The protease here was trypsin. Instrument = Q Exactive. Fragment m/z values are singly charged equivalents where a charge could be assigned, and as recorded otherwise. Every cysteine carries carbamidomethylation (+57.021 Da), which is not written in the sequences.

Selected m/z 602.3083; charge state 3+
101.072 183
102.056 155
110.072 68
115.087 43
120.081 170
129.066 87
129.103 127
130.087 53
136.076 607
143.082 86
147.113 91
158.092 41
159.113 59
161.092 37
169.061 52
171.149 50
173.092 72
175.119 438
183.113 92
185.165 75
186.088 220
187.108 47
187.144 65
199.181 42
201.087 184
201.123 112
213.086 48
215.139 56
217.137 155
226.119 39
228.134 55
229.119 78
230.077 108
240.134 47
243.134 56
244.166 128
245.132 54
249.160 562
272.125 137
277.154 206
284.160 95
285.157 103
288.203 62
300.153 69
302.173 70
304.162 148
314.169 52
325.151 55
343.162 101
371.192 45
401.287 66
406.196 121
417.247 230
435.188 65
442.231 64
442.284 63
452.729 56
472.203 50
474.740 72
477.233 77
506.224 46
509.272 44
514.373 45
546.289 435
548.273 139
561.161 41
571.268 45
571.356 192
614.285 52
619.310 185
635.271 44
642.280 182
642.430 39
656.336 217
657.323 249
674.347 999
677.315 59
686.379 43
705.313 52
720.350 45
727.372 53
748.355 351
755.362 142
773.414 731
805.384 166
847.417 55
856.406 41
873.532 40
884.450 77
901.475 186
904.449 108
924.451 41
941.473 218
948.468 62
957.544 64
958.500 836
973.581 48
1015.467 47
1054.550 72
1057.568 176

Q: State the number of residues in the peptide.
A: 16 residues long.

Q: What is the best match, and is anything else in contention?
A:
* YIEAAAEVGQVQELER	0.99

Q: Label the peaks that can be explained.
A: 175.119 (y1), 304.162 (y2), 417.247 (y3), 546.289 (y4), 674.347 (y5), 773.414 (y6), 901.475 (y7), 958.500 (y8), 1057.568 (y9), 277.154 (b2), 406.196 (b3), 477.233 (b4), 548.273 (b5), 619.310 (b6), 748.355 (b7), 847.417 (b8), 904.449 (b9), 158.092 (y1-NH3), 656.336 (y5-H2O), 657.323 (y5-NH3), 884.450 (y7-NH3), 442.231 (y7-H2O 2+), 941.473 (y8-NH3), 1015.467 (b10-NH3), 249.160 (a2), 115.087 (internal AA-CO), 143.082 (internal AA), 173.092 (internal EA-CO), 186.088 (internal GQ), 201.087 (internal EA), 201.123 (internal EV-CO), 215.139 (internal IE-CO), 228.134 (internal QV), 229.119 (internal EV), 243.134 (internal IE), 272.125 (internal EAA), 285.157 (internal VGQ), 314.169 (internal IEA), 343.162 (internal EAAA), 371.192 (internal QEL), 101.072 (immonium Q), 102.056 (immonium E), 136.076 (immonium Y)

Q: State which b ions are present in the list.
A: b2, b3, b4, b5, b6, b7, b8 and b9.

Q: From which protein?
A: Clathrin heavy chain (Tb10.70.0830, Q38B01), residues 746 to 761.

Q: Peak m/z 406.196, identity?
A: m/z: 406.196 | Ion: b3 | Description: the first 3 residues (YIE), charge 1+